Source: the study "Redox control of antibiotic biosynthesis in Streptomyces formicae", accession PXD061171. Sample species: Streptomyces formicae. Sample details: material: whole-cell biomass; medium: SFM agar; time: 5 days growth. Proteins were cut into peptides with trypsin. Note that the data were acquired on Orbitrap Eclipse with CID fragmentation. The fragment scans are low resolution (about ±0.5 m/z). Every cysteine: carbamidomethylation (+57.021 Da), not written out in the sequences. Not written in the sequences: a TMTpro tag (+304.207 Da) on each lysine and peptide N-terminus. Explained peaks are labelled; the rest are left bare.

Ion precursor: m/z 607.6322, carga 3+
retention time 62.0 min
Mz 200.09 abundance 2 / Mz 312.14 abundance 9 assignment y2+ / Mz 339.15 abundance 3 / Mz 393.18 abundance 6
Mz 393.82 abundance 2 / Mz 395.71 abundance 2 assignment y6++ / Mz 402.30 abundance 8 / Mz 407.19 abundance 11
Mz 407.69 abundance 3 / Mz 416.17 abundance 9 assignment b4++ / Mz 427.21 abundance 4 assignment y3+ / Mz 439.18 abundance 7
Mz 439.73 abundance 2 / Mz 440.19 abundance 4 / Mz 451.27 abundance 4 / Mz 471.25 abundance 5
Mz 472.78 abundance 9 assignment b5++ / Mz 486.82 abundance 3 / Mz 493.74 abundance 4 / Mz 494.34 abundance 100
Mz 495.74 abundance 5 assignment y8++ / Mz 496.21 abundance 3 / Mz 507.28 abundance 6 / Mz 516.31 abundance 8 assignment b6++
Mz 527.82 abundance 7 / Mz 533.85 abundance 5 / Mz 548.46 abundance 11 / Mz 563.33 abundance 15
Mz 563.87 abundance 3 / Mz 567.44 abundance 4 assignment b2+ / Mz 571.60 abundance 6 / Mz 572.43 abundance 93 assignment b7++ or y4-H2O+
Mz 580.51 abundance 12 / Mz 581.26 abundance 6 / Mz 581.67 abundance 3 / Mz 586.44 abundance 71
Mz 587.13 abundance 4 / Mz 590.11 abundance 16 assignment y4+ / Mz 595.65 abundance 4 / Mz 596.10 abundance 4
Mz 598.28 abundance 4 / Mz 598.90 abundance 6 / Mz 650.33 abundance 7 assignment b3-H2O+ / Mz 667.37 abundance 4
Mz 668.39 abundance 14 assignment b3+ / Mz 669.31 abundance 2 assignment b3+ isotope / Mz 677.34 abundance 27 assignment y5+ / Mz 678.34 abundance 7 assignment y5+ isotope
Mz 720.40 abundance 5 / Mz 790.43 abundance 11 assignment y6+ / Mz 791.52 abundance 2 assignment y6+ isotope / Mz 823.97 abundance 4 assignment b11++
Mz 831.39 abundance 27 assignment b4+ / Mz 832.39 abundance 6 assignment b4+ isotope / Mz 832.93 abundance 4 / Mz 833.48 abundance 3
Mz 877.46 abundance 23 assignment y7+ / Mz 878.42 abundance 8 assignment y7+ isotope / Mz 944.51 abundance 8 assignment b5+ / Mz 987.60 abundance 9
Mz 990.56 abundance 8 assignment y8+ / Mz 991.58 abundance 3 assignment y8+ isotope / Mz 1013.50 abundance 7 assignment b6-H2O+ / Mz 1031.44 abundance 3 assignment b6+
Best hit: DM[Oxidation]TYLSLSYDHR
Probability correct: 0.99
Modified residues: oxidation on M2; Molecular formula: C73[13C]7H122N18[15N]2O26S; Theoretical neutral mass: 1819.8735 Da; Error: +0.7 ppm; Intensity explained: 48%; Bonds covered: 10 of 11; Neutral mass: 1819.875 Da; Residues the ladder does not order: D1-M2